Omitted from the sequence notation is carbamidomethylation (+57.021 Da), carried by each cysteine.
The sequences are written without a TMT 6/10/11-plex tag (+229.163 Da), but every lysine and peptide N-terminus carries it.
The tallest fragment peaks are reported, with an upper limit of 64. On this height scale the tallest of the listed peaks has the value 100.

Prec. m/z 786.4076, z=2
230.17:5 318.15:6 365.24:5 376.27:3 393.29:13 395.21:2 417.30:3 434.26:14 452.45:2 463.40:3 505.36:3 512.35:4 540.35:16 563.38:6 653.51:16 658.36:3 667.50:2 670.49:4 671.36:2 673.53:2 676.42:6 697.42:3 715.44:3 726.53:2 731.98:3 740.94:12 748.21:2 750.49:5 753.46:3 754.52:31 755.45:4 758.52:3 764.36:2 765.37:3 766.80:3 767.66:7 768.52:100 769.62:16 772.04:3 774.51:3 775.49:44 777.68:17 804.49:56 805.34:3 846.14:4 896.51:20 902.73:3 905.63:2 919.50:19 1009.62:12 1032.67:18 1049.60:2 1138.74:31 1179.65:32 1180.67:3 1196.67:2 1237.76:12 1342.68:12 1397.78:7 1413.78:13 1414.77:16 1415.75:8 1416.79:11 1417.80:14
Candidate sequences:
#1 YFLDQIEVCR	0.99
PTMs: only the fixed ones
Mass error: -0.6 ppm
Bonds covered: 9 of 9
Protein's organism: Homo sapiens
Stretches of unproven order: none
Marked peaks: 768.52 = b4, 804.49 = y6, 1179.65 = y9, 1138.74 = b7, 896.51 = b5, 919.50 = y7, 1032.67 = y8, 777.68 = precursor-H2O^2+, 653.51 = b3, 769.62 = b4 isotope, 540.35 = b2, 434.26 = y3, 393.29 = b1, 1237.76 = b8, 1009.62 = b6, 1397.78 = b9, 676.42 = y5, 563.38 = y4, 318.15 = y2-NH3, 750.49 = b4-H2O, 365.24 = a1, 512.35 = a2, 805.34 = y6 isotope, 417.30 = y3-NH3, 658.36 = y5-H2O, 1180.67 = y9 isotope

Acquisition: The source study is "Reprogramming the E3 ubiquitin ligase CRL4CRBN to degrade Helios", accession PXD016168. In terms of species, the sample is from Homo sapiens. Recorded for this sample: run type: fraction series; strain: Jurkat; material: cells; health: T-cell acute lymphoblastic leukemia cell line; time: 4 hours; tmt channels: vehicle (DMSO) x3, ALV1 1 µM, ALV2 1 µM; fraction: 17. Proteolytic enzyme: trypsin. Which instrument and fragmentation? Orbitrap Fusion Lumos and CID. MS2 resolution: low (0.5 m/z tolerance).